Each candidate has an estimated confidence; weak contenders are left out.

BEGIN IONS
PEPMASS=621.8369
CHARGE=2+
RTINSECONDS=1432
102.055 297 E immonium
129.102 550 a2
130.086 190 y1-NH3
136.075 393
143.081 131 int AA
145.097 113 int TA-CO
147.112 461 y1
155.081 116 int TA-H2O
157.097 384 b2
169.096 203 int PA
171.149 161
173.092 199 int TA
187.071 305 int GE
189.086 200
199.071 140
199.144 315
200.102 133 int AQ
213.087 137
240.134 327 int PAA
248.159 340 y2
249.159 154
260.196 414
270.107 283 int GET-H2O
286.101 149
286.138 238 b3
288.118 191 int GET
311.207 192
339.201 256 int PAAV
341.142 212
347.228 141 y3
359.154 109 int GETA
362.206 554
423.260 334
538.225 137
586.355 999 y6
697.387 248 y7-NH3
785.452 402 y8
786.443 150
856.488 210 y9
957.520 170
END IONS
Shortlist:
- VGETAAQPAAVTK, near certain, 99%
Chemical formula: C53H91N15O19
Calculated monoisotopic mass: 1241.6616 Da
Intensity explained: 64%
Bond coverage: 8 of 12
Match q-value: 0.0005
Observed mass: 1241.659 Da
Residues whose order the peaks leave open: V1-G2, A6-Q7, P8-A10

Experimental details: Protease for the digest: trypsin. Fragmentation was carried out by HCD, with Q Exactive as the instrument.